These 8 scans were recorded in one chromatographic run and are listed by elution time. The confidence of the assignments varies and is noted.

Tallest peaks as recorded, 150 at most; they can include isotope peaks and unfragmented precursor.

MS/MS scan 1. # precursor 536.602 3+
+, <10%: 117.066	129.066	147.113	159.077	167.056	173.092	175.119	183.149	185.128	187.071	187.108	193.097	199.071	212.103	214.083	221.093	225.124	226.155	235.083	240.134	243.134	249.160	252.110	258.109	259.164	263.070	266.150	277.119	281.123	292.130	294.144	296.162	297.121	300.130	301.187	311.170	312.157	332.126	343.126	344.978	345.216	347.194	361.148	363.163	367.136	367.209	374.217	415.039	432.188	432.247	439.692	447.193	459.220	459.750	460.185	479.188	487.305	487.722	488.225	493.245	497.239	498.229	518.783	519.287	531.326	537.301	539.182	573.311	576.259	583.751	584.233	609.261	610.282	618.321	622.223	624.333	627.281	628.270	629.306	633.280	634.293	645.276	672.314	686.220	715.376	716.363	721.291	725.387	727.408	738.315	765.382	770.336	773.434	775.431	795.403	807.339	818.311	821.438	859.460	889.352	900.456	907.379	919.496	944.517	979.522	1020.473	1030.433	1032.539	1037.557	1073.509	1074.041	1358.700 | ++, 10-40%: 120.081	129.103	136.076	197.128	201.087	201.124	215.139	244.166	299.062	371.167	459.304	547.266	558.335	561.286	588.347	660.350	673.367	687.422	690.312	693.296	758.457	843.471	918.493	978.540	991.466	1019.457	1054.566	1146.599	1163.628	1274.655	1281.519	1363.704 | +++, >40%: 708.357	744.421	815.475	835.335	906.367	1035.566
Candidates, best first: {"[+57.0215]-SSESKNPLFESTPK": "35%", "SSE[+57.0215]SKNPLFESTPK": "25%", "SSESK[+57.0215]NPLFESTPK": "15%"}
Observed mass: 1606.784 Da
Annotation, assuming the first: 147.113 (y1), 244.166 (y2), 345.216 (y3), 432.247 (y4), 561.286 (y5), 708.357 (y6), 821.438 (y7), 918.493 (y8), 459.750 (y8(2+)), 1032.539 (y9), 624.333 (y11(2+)), 576.259 (b5), 690.312 (b6), 900.456 (b8), 129.103 (y1-18), 226.155 (y2-18), 1358.700 (y12-18), 214.083 (b2-18), 343.126 (b3-18), 770.336 (b7-17), 117.066 (a1), 120.081 (imm(F)), 919.496 (y8 13C)

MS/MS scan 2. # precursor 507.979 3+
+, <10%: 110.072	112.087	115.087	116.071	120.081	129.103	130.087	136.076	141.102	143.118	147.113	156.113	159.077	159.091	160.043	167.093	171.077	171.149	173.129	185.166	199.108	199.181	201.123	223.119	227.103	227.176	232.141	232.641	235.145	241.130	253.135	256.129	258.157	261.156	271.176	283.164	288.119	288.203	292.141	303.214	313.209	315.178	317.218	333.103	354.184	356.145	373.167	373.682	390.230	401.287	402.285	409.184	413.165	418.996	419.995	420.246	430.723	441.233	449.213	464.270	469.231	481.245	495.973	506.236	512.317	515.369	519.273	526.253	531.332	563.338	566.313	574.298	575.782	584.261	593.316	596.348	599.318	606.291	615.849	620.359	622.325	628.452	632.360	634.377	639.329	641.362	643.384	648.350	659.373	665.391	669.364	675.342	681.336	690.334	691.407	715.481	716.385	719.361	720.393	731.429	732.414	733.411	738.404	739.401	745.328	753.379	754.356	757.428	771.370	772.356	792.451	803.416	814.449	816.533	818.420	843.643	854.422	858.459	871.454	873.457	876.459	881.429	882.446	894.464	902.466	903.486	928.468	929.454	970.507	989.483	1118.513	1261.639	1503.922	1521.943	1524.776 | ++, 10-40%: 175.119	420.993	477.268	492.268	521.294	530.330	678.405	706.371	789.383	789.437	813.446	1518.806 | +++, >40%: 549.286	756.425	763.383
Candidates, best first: {"RIHE[+57.0215]LTSLIVKR": "25%", "RIH[+57.0215]ELTSLIVKR": "10%"}
Observed mass: 1520.915 Da
Annotation, assuming the first: 175.119 (y1), 303.214 (y2), 402.285 (y3), 515.369 (y4), 628.452 (y5), 715.481 (y6), 816.533 (y7), 593.316 (b4), 390.230 (b3-17), 789.437 (b6-18), 876.459 (b7-18), 110.072 (imm(H)), 112.087 (imm(R-17))

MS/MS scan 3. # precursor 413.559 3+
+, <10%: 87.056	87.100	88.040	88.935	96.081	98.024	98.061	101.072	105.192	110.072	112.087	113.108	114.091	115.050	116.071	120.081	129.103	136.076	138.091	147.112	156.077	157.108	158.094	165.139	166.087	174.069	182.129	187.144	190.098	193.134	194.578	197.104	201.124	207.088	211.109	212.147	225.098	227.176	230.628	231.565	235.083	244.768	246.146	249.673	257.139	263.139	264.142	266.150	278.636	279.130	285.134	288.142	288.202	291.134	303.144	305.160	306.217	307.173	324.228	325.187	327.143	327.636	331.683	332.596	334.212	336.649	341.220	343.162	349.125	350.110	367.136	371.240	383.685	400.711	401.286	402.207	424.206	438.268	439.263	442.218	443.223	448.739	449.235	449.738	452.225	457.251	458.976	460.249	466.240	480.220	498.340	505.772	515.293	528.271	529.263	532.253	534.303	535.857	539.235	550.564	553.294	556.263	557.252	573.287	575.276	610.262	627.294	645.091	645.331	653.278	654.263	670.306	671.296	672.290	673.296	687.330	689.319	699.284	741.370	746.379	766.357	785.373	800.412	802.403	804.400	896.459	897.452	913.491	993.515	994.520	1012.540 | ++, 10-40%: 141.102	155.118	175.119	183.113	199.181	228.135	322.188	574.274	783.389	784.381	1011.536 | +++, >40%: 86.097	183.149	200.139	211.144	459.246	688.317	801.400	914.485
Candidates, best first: {"NLPLLNN[+0.9840]HFR": "90%", "NLPLLN[+0.9840]NHFR": "5%"}
Theoretical neutral mass: 1237.6568 Da
Observed mass: 1237.655 Da
Annotation, assuming the first: 175.119 (y1), 322.188 (y2), 459.246 (y3), 574.274 (y4), 688.317 (y5), 801.400 (y6), 914.485 (y7), 1011.536 (y8), 228.135 (b2), 325.187 (b3), 438.268 (b4), 157.108 (y1-18), 158.094 (y1-17), 305.160 (y2-17), 442.218 (y3-17), 556.263 (y4-18), 557.252 (y4-17), 279.130 (y4-17(2+)), 671.296 (y5-17), 784.381 (y6-17), 897.452 (y7-17), 449.235 (y7-17(2+)), 211.109 (b2-17), 307.173 (b3-18), 87.056 (a1), 200.139 (a2), 183.149 (internal LP-28), 199.181 (internal LL-28), 211.144 (internal LP), 227.176 (internal LL), 257.139 (internal HF-28), 285.134 (internal HF), 324.228 (internal LPL), 341.220 (internal LLN), 343.162 (internal LNN[+0.9840]), 367.136 (internal NN[+0.9840]H), 480.220 (internal LNN[+0.9840]H), 553.294 (internal PLLNN[+0.9840]), 86.097 (imm(L/I)), 110.072 (imm(H)), 112.087 (imm(R-17)), 120.081 (imm(F)), 87.100 (imm(L/I) 13C), 212.147 (internal LP 13C), 443.223 (y3-17 13C), 449.738 (y7-17(2+) 13C), 460.249 (y3 13C), 575.276 (y4 13C), 689.319 (y5 13C), 802.403 (y6 13C), 1012.540 (y8 13C)

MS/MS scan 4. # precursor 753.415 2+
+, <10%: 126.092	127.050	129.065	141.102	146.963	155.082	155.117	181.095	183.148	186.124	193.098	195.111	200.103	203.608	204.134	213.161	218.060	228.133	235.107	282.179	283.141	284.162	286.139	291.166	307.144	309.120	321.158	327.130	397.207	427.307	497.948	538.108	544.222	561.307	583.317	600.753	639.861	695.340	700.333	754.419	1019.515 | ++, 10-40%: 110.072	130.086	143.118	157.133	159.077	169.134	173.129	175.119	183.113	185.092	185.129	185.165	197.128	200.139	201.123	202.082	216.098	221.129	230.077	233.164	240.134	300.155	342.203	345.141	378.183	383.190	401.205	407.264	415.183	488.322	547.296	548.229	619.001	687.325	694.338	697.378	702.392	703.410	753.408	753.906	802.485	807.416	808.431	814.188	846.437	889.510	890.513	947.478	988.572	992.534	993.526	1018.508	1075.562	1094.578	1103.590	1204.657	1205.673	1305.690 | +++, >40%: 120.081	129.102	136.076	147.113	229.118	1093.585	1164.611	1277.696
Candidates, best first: {"IDLATGKIDD[+57.0215]FIK": "45%", "IDLATGKID[+57.0215]DFIK": "25%"}
Observed mass: 1504.815 Da
Annotation, assuming the first: 147.113 (y1), 407.264 (y3), 694.338 (y5), 807.416 (y6), 992.534 (y8), 1093.585 (y9), 547.296 (y9(2+)), 1164.611 (y10), 1277.696 (y11), 229.118 (b2), 342.203 (b3), 129.102 (y1-18), 130.086 (y1-17), 561.307 (y4-18), 1075.562 (y9-18), 201.123 (a2), 753.408 (parent(2+)), 300.155 (internal DLA), 401.205 (internal DLAT), 548.229 (internal IDD[+57.0215]F), 120.081 (imm(F)), 695.340 (y5 13C), 753.906 (parent(2+) 13C)

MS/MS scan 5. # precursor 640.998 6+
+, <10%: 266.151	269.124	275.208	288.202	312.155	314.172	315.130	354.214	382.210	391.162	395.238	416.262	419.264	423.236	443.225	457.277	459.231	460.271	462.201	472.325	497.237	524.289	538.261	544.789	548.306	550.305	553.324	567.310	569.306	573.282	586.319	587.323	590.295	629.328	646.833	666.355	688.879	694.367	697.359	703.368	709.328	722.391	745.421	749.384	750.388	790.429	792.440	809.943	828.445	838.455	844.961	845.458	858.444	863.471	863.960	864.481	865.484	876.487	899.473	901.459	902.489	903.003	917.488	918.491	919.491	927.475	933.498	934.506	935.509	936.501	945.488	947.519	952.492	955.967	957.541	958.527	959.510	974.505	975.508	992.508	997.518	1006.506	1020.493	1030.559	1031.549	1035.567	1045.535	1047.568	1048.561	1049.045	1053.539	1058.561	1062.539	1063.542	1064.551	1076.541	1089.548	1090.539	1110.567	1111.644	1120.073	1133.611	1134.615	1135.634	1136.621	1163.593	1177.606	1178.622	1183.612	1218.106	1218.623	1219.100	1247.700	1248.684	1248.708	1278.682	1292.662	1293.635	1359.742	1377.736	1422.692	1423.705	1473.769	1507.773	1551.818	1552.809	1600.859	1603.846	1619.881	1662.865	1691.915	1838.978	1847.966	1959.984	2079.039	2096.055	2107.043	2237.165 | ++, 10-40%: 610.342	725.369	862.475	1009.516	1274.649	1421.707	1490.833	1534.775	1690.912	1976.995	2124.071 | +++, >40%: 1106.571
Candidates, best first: {"TLAHDKPIASEEEIKANEFIESLPAPGNIDGHQIR as its M+1 isotope": "99%"}
Theoretical neutral mass: 3838.9490 Da
Observed mass: 3839.944 Da (M+1 peak)
Annotation: 288.202 (y2), 416.262 (y3), 553.324 (y4), 610.342 (y5), 725.369 (y6), 838.455 (y7), 952.492 (y8), 1009.516 (y9), 1106.571 (y10), 1177.606 (y11), 1274.649 (y12), 694.367 (y13(2+)), 1603.846 (y15), 2107.043 (y19), 1089.548 (y20(2+)), 423.236 (b4), 538.261 (b5), 666.355 (b6), 382.210 (b7(2+)), 876.487 (b8), 947.519 (b9), 1163.593 (b11), 1292.662 (b12), 646.833 (b12(2+)), 1421.707 (b13), 1534.775 (b14), 1662.865 (b15), 1847.966 (b17), 1976.995 (b18), 2124.071 (b19), 1062.539 (b19(2+)), 2237.165 (b20), 1183.612 (b21(2+)), 992.508 (y9-17), 544.789 (y10-18(2+)), 629.328 (y12-17(2+)), 1045.535 (y19-17(2+)), 858.444 (b16-18(2+)), 1959.984 (b18-17), 1053.539 (b19-18(2+)), 1110.567 (b20-17(2+)), 1218.106 (b22-18(2+)), 1218.623 (b22-17(2+)), 395.238 (a4), 2096.055 (a19), 266.151 (internal PAP), 269.124 (internal PGN), 315.130 (internal ANE), 391.162 (internal NEF), 443.225 (internal KANE), 462.201 (internal ANEF), 497.237 (internal PGNID)

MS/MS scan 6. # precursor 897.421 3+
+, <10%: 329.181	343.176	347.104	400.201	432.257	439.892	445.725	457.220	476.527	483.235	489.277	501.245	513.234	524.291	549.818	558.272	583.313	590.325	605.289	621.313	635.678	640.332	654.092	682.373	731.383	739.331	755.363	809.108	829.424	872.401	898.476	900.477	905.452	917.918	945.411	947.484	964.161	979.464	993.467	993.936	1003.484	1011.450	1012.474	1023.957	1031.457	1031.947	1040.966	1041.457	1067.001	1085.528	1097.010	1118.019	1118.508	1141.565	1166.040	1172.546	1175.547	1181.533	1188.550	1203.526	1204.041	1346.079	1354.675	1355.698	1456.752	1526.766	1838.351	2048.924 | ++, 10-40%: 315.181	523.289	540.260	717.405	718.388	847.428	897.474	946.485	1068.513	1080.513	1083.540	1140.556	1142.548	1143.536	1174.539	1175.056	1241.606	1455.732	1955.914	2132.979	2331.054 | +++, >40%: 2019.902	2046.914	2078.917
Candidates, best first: {"[+57.0215]-VWNTIGEC[+57.0215]M[+15.9949]ATLTGHNDWVSAVR": "55%"}
Observed mass: 2689.241 Da
Annotation: 432.257 (y4), 717.405 (y6), 946.485 (y8), 1083.540 (y9), 1140.556 (y10), 1241.606 (y11), 621.313 (y11(2+)), 1354.675 (y12), 1455.732 (y13), 1526.766 (y14), 2019.902 (y18), 2132.979 (y19), 1067.001 (y19(2+)), 1174.539 (y21(2+)), 343.176 (b2), 457.220 (b3), 558.272 (b4), 755.363 (y14-17(2+)), 1955.914 (y18-64), 2331.054 (y21-17), 1142.548 (y21-64(2+)), 1166.040 (y21-17(2+)), 540.260 (b4-18), 315.181 (a2), 329.181 (internal NTI), 347.104 (internal GEC[+57.0215]), 947.484 (y8 13C), 1141.565 (y10 13C)

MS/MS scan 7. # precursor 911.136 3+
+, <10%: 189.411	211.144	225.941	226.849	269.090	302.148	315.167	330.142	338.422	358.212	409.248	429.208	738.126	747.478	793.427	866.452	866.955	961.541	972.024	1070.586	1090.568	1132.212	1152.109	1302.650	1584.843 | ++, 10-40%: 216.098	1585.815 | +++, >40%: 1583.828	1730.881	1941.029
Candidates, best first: {"NTNVYPTPIFPTSAHENMLTTLLR as its M+1 isotope": "90%"}
Theoretical neutral mass: 2729.3847 Da
Observed mass: 2730.386 Da (M+1 peak)
Annotation: 961.541 (y8), 1583.828 (y14), 1730.881 (y15), 1941.029 (y17), 216.098 (b2), 330.142 (b3), 429.208 (b4), 302.148 (a3), 211.144 (internal PI), 315.167 (internal TNV), 358.212 (internal PIF), 1584.843 (y14 13C)

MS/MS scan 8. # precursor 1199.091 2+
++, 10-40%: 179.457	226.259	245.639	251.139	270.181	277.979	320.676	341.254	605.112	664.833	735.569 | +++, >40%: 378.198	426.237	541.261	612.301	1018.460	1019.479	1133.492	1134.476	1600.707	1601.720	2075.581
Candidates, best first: {"VIGVSSIAAFTAFN[+0.9840]GWYAYGSSK": "90%"}
Theoretical neutral mass: 2396.1689 Da
Observed mass: 2396.167 Da
Annotation: 378.198 (y4), 541.261 (y5), 612.301 (y6), 1018.460 (y9), 1133.492 (y10), 270.181 (b3)

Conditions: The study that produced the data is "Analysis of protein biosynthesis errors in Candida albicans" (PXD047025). The sample is from Candida albicans. Conditions of this sample: strain: T0; genotype: wild type; material: cells; medium: YPD; time: exponential phase (OD 1.0-1.5). Digest: trypsin. The peptides were measured on Q Exactive.